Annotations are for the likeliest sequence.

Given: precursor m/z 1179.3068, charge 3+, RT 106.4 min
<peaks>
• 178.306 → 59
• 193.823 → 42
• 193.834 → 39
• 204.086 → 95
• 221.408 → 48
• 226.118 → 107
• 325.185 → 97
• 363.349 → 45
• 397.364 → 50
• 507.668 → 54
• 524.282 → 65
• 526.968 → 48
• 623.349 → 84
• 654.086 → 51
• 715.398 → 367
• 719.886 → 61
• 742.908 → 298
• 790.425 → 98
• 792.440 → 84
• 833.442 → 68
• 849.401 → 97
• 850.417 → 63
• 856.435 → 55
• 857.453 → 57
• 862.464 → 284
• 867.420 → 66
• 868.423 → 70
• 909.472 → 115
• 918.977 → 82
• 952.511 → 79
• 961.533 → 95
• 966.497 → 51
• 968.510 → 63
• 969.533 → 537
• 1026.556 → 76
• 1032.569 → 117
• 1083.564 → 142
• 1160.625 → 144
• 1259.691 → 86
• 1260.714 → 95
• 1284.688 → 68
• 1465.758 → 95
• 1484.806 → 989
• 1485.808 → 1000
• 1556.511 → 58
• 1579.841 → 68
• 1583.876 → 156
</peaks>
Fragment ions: 715.398 is y7; 862.464 is y8 +F; 961.533 is y9 +V; 1032.569 is y10 +A; 1160.625 is y11 +Q; 1259.691 is y12 +V; 1484.806 is y14 +PQ; 742.908 is y14^2+; 1583.876 is y15 +V; 792.440 is y15^2+; 969.533 is b8; 1026.556 is b9 +G; 1465.758 is b14; 833.442 is b16^2+ +LS; 524.282 is b4-H2O; 952.511 is b8-NH3; 968.510 is b19-NH3^2+; 226.118 is int. PQ; 325.185 is int. VPQ; 623.349 is int. PQVQAV; 1485.808 is y14 isotope
Leading candidate: [Carbamidomethyl]-IKQDSNLIGPEGGVLSSTVVPQVQAVFPEGALTK
Estimated probability: 0.30
Measured neutral mass: 3534.899 Da

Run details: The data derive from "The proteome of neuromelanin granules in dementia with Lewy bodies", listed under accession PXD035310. The sample was taken from Homo sapiens. Cleaved with trypsin. For these measurements the instrument was Orbitrap Fusion Lumos and fragmentation was done by HCD.